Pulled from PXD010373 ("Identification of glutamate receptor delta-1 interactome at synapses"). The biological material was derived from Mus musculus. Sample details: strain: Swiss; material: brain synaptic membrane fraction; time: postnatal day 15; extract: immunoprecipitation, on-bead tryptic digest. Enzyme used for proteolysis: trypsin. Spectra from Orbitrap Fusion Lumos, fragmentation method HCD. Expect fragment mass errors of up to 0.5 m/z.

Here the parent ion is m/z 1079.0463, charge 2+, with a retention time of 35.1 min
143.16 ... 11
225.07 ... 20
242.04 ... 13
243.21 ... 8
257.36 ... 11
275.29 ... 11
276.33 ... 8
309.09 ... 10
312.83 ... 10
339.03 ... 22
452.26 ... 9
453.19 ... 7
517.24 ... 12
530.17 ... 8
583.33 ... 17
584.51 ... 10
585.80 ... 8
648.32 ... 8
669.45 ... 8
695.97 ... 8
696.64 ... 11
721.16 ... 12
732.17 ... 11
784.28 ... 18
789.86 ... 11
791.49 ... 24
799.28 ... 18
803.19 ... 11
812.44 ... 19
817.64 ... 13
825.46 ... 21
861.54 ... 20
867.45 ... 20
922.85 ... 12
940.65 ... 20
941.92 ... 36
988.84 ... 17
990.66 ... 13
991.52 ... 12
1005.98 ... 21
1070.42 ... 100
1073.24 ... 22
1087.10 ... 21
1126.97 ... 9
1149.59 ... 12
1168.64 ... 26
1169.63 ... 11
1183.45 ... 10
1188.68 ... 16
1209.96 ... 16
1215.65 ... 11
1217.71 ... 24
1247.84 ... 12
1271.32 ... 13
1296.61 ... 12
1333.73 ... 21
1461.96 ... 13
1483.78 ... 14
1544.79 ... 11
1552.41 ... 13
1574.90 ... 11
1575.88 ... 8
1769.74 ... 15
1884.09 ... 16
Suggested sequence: HSNLMLEDLDKSQEEIKK - 99%
Molecular formula: C91H153N25O33S
Calculated mass: 2156.0783 Da
Precursor error: -0.1 ppm
Matched intensity: 45%
Taxon: Mus musculus
Precursor neutral mass: 2156.078 Da
Ions assigned: parent-H2O²⁺ = 1070.42 | b16²⁺ = 941.92 | b10 = 1168.64 | y10 = 1217.71 | b3 = 339.03 | b7 = 825.46 | b8 = 940.65 | b2 = 225.07 | y7 = 861.54 | b5 = 583.33 | b15 = 1769.74 | a13 = 1483.78 | y12 = 1461.96 | b11 = 1296.61 | y4 = 517.24 | y2-H2O = 257.36 | b10 13C = 1169.63 | y13 = 1574.90 | b6 = 696.64 | y2 = 275.29 | b4 = 452.26 | y13 13C = 1575.88